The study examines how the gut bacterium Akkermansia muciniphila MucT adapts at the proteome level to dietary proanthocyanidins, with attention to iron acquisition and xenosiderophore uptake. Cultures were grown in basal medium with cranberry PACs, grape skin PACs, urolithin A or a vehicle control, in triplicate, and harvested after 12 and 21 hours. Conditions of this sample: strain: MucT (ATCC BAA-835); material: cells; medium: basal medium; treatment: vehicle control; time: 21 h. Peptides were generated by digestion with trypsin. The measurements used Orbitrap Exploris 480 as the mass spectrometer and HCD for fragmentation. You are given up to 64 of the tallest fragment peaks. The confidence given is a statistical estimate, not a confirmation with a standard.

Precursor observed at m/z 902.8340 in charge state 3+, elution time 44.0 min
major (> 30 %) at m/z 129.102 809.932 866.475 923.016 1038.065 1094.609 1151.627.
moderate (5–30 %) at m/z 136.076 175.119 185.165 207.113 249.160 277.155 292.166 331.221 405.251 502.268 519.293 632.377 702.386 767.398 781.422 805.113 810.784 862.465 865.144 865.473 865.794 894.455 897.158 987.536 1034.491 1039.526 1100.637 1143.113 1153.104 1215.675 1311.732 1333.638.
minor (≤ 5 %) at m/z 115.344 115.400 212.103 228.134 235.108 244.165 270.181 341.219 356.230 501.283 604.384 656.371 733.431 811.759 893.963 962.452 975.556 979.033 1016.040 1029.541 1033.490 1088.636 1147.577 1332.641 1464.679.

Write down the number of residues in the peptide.
Residues: 23.

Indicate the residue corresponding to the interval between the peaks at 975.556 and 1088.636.
The step is 113.080; leucine or isoleucine (L/I) has residue mass 113.084 and matches it.

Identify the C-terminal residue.
That is arginine (R).

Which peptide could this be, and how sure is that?
IYKNITELIGGTPLLELTNYERR, 99%

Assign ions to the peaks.
y1 +R 175.119
y2 +R 331.221
y11++ 702.386
y13++ +GT 781.422
y14++ +G 809.932
y15++ +I 866.475
y16++ +L 923.016
y17++ +E 987.536
y18++ +T 1038.065
y19++ +I 1094.609
y20++ +N 1151.627
y21++ +K 1215.675
y21+++ 810.784
y22+++ +Y 865.144
b2 +IY 277.155
b3 +K 405.251
b4 +N 519.293
b5 +I 632.377
b6 +T 733.431
b7 +E 862.465
b8 +L 975.556
b9 +I 1088.636
y17-NH3++ 979.033
y18-NH3++ 1029.541
y20-NH3++ 1143.113
b4-H2O 501.283
b4-NH3 502.268
a2 249.160
a5 604.384
parent-NH3+++ 897.158
internal NI 228.134
internal YK 292.166
internal KNI 356.230
immonium Y 136.076
y22+++ 13C 865.473
Probable second peptide in the scan: LVGAMGELATMEEDLPK [z=2] - y2 244.165, b3 270.181, b4 341.219, y8 962.452, y9 1033.490, y12 1332.641